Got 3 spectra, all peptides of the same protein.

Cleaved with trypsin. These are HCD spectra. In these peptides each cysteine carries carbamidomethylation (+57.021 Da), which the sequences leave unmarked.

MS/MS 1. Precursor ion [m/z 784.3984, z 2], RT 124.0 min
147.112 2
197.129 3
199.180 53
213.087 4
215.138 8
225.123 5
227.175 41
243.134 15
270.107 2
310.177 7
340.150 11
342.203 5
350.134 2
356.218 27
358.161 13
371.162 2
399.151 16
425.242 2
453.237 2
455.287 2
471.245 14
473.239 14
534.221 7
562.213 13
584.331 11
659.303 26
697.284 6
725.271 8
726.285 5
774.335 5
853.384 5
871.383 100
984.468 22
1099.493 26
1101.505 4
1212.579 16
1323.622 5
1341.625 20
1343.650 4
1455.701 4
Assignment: ILELDIPDGEYYK [99%]
Fragment annotation:
| m/z | ion |
|---|---|
| 871.383 | y(7) |
| 199.180 | a(2) |
| 227.175 | b(2) |
| 356.218 | b(3) |
| 1099.493 | y(9) |
| 659.303 | y(5) |
| 984.468 | y(8) |
| 1341.625 | y(11) |
| 1212.579 | y(10) |
| 399.151 | internal-PDGE |
| 243.134 | internal-LE |
| 471.245 | internal-LELD |
| 473.239 | y(3) |
| 358.161 | internal-ELD |
| 562.213 | internal-PDGEY |
| 584.331 | b(5) |
| 340.150 | internal-ELD-H2O |
| 215.138 | internal-LE-CO |
| 310.177 | y(2) |
| 1323.622 | y(11)-H2O |
| 774.335 | y(6) |
| 342.203 | internal-LDI |
| 225.123 | internal-LE-H2O |
| 213.087 | internal-PD |
| 270.107 | internal-PDG |
| 350.134 | internal-GEY |
| 147.112 | y(1) |

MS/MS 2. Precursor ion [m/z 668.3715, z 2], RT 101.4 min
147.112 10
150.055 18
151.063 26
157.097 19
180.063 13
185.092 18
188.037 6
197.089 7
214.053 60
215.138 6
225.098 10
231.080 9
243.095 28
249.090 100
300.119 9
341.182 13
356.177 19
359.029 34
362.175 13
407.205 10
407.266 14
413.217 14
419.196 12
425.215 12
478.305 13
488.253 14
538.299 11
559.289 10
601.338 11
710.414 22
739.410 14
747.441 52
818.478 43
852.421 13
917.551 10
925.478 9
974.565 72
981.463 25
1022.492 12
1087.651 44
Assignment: TM[Oxidation]IGVAPTAAFIK [99%]
Fragment annotation:
| m/z | ion |
|---|---|
| 249.090 | b(2) |
| 974.565 | y(10) |
| 747.441 | y(7) |
| 1087.651 | y(11) |
| 818.478 | y(8) |
| 157.097 | internal-GV |
| 185.092 | b(2)-CH4SO |
| 488.253 | internal-PTAAF |
| 407.266 | y(3) |
| 478.305 | y(4) |
| 341.182 | internal-APTA |
| 362.175 | b(3) |
| 419.196 | b(4) |
| 601.338 | internal-PTAAFI |
| 147.112 | y(1) |
| 917.551 | y(9) |
| 231.080 | b(2)-H2O |

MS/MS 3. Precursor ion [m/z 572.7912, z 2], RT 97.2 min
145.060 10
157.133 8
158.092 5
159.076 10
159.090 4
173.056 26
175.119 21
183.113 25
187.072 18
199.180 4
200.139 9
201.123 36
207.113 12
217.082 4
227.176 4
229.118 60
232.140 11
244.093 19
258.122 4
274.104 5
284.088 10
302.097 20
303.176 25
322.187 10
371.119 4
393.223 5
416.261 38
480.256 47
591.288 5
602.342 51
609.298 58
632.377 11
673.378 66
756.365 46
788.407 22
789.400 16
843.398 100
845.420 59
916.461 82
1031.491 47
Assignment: LDAGDAWIAGR [99%]
Fragment annotation:
| m/z | ion |
|---|---|
| 916.461 | y(9) |
| 673.378 | y(6) |
| 229.118 | b(2) |
| 845.420 | y(8) |
| 602.342 | y(5) |
| 1031.491 | y(10) |
| 416.261 | y(4) |
| 201.123 | a(2) |
| 303.176 | y(3) |
| 788.407 | y(7) |
| 175.119 | y(1) |
| 244.093 | internal-DAG |
| 187.072 | internal-DA |
| 232.140 | y(2) |
| 159.076 | internal-DA-CO |
| 158.092 | y(1)-NH3 |
| 258.122 | internal-AW |
| 159.090 | immonium W |
Further peaks fit a co-eluting peptide: DGESFESAFR, charge 2, m/z 572.75; its peaks: b(2) 173.056, b(3) 302.097, y(2) 322.187, y(3) 393.223, y(4) 480.256, y(5) 609.298, y(6) 756.365, y(7) 843.398

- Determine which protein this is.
  FHA domain-containing protein (B9G79_15955, A0A1Z3NBW1, Bdellovibrio bacteriovorus).

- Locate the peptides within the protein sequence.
  TMIGVAPTAAFIK (133-145), LDAGDAWIAGR (159-169), ILELDIPDGEYYK (650-662).

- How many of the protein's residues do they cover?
  The protein has 674 residues and they cover 37 of them (5%).